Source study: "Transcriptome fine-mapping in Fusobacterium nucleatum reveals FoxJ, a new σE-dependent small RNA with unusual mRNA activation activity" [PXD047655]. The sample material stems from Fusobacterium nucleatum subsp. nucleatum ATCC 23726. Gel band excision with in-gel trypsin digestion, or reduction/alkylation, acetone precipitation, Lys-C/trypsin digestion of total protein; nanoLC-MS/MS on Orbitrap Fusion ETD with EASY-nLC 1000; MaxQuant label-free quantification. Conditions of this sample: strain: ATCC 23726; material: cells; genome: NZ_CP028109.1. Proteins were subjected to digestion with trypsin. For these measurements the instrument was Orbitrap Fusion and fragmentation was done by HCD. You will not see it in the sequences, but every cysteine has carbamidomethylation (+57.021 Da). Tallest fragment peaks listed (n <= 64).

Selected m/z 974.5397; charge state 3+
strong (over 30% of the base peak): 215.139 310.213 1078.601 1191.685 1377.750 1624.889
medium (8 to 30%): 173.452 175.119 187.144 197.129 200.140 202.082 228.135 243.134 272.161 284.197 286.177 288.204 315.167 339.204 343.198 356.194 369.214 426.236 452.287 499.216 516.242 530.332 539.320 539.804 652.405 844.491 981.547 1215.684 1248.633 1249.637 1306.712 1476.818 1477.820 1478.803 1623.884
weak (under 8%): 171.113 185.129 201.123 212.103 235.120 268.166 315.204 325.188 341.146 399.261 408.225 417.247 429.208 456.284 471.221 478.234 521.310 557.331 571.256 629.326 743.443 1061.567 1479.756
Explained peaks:
| m/z | ion |
|---|---|
| 175.119 | y1+ +R |
| 288.204 | y2+ +I |
| 417.247 | y3+ +E |
| 530.332 | y4+ +L |
| 315.204 | y5++ +V |
| 743.443 | y6+ +N |
| 844.491 | y7+ +T |
| 981.547 | y8+ +H |
| 1078.601 | y9+ +P |
| 539.804 | y9++ |
| 1191.685 | y10+ +L |
| 1306.712 | y11+ +D |
| 1377.750 | y12+ +A |
| 1476.818 | y13+ +V |
| 1623.884 | y14+ +F |
| 215.139 | b2+ +LT |
| 399.261 | b4+ +IA |
| 557.331 | b6+ +TG |
| 1061.567 | y9-NH3+ |
| 197.129 | b2-H2O+ |
| 310.213 | b3-H2O+ |
| 539.320 | b6-H2O+ |
| 652.405 | b7-H2O+ |
| 187.144 | a2+ |
| 171.113 | internal GI |
| 185.129 | internal IA |
| 200.140 | internal NI-CO |
| 201.123 | internal LS |
| 202.082 | internal SN |
| 228.135 | internal NI |
| 235.120 | internal PH |
| 243.134 | internal LE |
| 268.166 | internal TIA-H2O |
| 272.161 | internal TGI |
| 284.197 | internal GIL |
| 286.177 | internal TIA |
| 315.167 | internal LSN |
| 343.198 | internal IATG |
| 429.208 | internal NSNI |
| 1477.820 | y13+ M+1 |
| 1624.889 | y14+ M+1 |
Suggested sequence: LTIATGILSNSNIFVADLPHTNVLEIR, very strong, 98%
Elemental formula: C131H217N35O40
Calculated mass: 2920.6022 Da
Matched intensity: 74%
Measured neutral mass: 2920.597 Da
Order not shown by the fragments: L1-T2, I3-A4, T5-G6, I7-I13